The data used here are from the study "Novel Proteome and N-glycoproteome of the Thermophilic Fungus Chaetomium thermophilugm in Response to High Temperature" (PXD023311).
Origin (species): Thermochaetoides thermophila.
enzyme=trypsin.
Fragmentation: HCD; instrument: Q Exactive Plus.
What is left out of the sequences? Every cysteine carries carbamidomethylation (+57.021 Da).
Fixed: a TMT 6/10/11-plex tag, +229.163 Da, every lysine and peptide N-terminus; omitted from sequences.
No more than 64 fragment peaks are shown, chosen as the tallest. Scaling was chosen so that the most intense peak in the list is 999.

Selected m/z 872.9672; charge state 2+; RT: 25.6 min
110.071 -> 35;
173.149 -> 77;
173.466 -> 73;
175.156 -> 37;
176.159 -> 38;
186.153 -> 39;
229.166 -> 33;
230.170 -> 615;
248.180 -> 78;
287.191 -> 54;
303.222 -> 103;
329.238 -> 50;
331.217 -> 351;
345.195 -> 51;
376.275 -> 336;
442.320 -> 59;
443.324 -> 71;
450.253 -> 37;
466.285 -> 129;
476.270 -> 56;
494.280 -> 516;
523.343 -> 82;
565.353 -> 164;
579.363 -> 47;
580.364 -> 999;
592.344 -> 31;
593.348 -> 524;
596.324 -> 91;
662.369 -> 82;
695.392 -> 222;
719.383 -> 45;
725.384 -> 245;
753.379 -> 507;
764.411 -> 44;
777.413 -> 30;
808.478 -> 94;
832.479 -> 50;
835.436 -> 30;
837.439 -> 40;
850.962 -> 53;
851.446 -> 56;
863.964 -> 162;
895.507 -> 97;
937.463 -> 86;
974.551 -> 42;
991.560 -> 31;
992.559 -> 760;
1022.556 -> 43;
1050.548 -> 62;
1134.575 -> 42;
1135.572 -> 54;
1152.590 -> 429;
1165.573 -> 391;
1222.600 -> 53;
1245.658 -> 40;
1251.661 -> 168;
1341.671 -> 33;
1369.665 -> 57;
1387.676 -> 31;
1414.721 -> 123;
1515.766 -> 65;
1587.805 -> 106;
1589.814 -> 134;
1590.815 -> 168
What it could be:
1. TYVCPSLDGFK: 99%
PTMs: only the fixed ones
Calculated mass: 1743.9271 Da
Matched intensity: 80%
Protein: Putative ribosomal protein (CTHT_0043860, G0S8Y3)
Position in protein: 53-63
Protein's organism: Chaetomium thermophilum
Residues the ladder does not order: none
Peak identities:
110.071 -> 35 [?];
173.149 -> 77 [?];
173.466 -> 73 [?];
175.156 -> 37 [?];
176.159 -> 38 [?];
186.153 -> 39 [?];
229.166 -> 33 [?];
230.170 -> 615 [cleaved tag];
248.180 -> 78 [?];
287.191 -> 54 [?];
303.222 -> 103 [a1];
329.238 -> 50 [?];
331.217 -> 351 [b1];
345.195 -> 51 [?];
376.275 -> 336 [y1];
442.320 -> 59 [?];
443.324 -> 71 [?];
450.253 -> 37 [?];
466.285 -> 129 [a2];
476.270 -> 56 [b2-H2O];
494.280 -> 516 [b2];
523.343 -> 82 [y2];
565.353 -> 164 [a3];
579.363 -> 47 [?];
580.364 -> 999 [y3];
592.344 -> 31 [?];
593.348 -> 524 [b3];
596.324 -> 91 [?];
662.369 -> 82 [?];
695.392 -> 222 [y4];
719.383 -> 45 [?];
725.384 -> 245 [a4];
753.379 -> 507 [b4];
764.411 -> 44 [?];
777.413 -> 30 [?];
808.478 -> 94 [y5];
832.479 -> 50 [?];
835.436 -> 30 [?];
837.439 -> 40 [?];
850.962 -> 53 [?];
851.446 -> 56 [?];
863.964 -> 162 [p-H2O^2+];
895.507 -> 97 [y6];
937.463 -> 86 [b6];
974.551 -> 42 [y7-H2O];
991.560 -> 31 [?];
992.559 -> 760 [y7];
1022.556 -> 43 [a7];
1050.548 -> 62 [b7];
1134.575 -> 42 [y8-H2O];
1135.572 -> 54 [y8-NH3];
1152.590 -> 429 [y8];
1165.573 -> 391 [b8];
1222.600 -> 53 [b9];
1245.658 -> 40 [?];
1251.661 -> 168 [y9];
1341.671 -> 33 [a10];
1369.665 -> 57 [b10];
1387.676 -> 31 [?];
1414.721 -> 123 [y10];
1515.766 -> 65 [?];
1587.805 -> 106 [?];
1589.814 -> 134 [?];
1590.815 -> 168 [?]